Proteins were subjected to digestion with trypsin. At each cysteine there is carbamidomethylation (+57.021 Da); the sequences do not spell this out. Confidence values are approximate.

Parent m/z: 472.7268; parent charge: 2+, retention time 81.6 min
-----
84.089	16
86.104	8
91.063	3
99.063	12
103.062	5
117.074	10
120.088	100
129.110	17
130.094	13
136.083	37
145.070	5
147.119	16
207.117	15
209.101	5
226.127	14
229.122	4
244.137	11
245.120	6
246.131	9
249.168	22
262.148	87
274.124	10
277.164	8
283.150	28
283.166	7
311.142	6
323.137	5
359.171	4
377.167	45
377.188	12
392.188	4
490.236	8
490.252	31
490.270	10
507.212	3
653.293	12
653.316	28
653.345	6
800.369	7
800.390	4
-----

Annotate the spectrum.
377.167 y3; 392.188 y6-NH3++; 490.252 y4; 653.316 y5; 800.390 y6

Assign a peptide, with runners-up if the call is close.
GSFYLDDK 0.99

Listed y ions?
y3, y4, y5 and y6.

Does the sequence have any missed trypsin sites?
No missed sites.